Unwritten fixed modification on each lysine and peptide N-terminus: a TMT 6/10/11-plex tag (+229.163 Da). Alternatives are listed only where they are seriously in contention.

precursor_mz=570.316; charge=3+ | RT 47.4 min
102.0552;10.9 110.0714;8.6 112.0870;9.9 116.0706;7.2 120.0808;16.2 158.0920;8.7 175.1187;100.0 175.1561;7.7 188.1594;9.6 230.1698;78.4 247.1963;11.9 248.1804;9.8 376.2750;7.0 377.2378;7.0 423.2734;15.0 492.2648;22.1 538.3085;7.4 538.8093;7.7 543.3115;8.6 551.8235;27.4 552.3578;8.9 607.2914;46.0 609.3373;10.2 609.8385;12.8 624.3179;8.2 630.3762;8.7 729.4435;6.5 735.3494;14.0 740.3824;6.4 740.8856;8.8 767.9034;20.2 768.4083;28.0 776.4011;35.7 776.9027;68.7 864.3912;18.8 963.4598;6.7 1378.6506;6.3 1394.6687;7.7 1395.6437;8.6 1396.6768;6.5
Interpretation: FDDQEVVKDR [99%]
Chemical formula: C69[13C]8H123N17[15N]2O24; Share of listed intensity explained: 66%; Protein: Endoplasmic reticulum chaperone BIP (Pfgrp, Q07615); Position in protein: 102-111; Species: Plasmodium falciparum; Measured neutral mass: 1707.926 Da
Peak annotations:
immonium E: 102.06
immonium R-NH3: 112.09
immonium F: 120.08
y1-NH3: 158.09
y1: 175.12
intact tag: 230.17
b1: 377.24
y5^2: 423.27
b2: 492.26
y7-NH3^2: 543.31
y7^2: 551.82
b3: 607.29
y8^2: 609.34
y8^2 13C: 609.84
y3-NH3: 630.38
y4-NH3: 729.44
b4: 735.35
b9^2: 767.90
b9^2 13C: 768.41
b5: 864.39
b6: 963.46

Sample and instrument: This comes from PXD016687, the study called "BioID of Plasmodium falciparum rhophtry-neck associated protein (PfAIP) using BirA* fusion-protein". The sample was obtained from Plasmodium falciparum. The sample: material: schizont-infected erythrocytes; genotype: PfAIP-2xFKBP-GFP with mCherry-FRB-BirA* ligase; extract: streptavidin enrichment of biotinylated proteins; method: TMT labelling, nanoLC-MS/MS Q Exactive Plus, positive DDA; mixed samples: rapalog-treated and untreated. Peptides were generated by digestion with trypsin.